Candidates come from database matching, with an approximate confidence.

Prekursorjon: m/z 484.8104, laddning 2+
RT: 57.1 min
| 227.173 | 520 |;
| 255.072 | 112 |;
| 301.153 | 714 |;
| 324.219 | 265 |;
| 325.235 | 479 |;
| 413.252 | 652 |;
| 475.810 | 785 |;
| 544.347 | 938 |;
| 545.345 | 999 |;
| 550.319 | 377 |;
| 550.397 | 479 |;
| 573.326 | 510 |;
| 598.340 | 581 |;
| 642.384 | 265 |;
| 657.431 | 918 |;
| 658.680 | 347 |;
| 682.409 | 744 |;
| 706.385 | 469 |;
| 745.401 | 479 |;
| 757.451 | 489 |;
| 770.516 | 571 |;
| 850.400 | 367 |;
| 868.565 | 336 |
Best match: TPLILINGK, 0.90
Elemental formula: C45H81N11O12; Calculated mass: 967.6066 Da; Matched intensity: 41%; Bond coverage: 3 of 8; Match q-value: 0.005; Protein: Outer membrane receptor proteins, mostly Fe transport (SAMN05444388_102258, A0A1M5IUG1); Residues: 173-181; Organism: Flavobacterium johnsoniae; Measured neutral mass: 967.606 Da; Stretches of unproven order: T1-P2, L5-K9
Annotated peaks:
| 227.173 | 520 | <none>;
| 255.072 | 112 | <none>;
| 301.153 | 714 | <y3-NH3>;
| 324.219 | 265 | <none>;
| 325.235 | 479 | <none>;
| 413.252 | 652 | <y4-H2O>;
| 475.810 | 785 | <parent-H2O++>;
| 544.347 | 938 | <y5>;
| 545.345 | 999 | <none>;
| 550.319 | 377 | <none>;
| 550.397 | 479 | <PLILI internal>;
| 573.326 | 510 | <none>;
| 598.340 | 581 | <none>;
| 642.384 | 265 | <none>;
| 657.431 | 918 | <y6>;
| 658.680 | 347 | <none>;
| 682.409 | 744 | <none>;
| 706.385 | 469 | <none>;
| 745.401 | 479 | <none>;
| 757.451 | 489 | <none>;
| 770.516 | 571 | <y7>;
| 850.400 | 367 | <none>;
| 868.565 | 336 | <none>

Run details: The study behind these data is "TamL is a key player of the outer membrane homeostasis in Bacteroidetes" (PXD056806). The biological source of the sample is Flavobacterium johnsoniae. The sample: medium: CYE medium. The protein sample was treated with trypsin for digestion. MS/MS acquired on timsTOF Pro.